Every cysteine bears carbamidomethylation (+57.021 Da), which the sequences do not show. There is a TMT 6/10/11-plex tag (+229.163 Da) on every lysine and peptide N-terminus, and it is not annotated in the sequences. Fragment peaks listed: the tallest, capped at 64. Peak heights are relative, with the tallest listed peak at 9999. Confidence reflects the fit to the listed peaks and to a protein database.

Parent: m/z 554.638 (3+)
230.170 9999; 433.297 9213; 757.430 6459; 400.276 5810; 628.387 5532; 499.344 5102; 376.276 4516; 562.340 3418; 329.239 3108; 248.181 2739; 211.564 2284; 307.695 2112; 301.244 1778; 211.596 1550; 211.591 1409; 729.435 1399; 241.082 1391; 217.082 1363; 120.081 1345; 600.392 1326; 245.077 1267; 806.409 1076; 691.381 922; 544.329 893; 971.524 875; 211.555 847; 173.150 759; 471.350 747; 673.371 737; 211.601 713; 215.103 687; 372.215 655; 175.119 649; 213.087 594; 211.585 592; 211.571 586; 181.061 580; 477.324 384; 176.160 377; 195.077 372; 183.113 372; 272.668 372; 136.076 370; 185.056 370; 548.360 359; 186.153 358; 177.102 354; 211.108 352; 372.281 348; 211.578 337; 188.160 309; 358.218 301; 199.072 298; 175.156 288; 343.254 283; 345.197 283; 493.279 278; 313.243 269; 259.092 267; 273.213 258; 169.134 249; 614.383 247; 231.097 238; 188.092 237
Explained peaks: y1 = 376.276; y2 = 433.297; y3 = 562.340; y4 = 691.381; y5 = 806.409; b1 = 329.239; b2 = 400.276; b3 = 499.344; b4 = 628.387; b5 = 757.430; b7 = 971.524; y3-H2O = 544.329; y3-H2O²⁺ = 272.668; y4-H2O = 673.371; a1 = 301.244; a2 = 372.281; a3 = 471.350; a4 = 600.392; a5 = 729.435; VD internal = 215.103; DE-CO internal = 217.082; EE-CO internal = 231.097; EE-H2O internal = 241.082; DE internal = 245.077; EE internal = 259.092; whole tag = 230.170
Top hit: VAVEEVDEEGK [99%]
Cleavages seen: 10 of 10
Organism: Mus musculus
Measured neutral mass: 1660.892 Da
Residues the ladder does not order: none

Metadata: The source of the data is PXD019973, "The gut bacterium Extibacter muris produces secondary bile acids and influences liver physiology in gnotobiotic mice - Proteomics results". Sample origin: Mus musculus. Protein digestion was performed with trypsin. The instrument used was Q Exactive HF.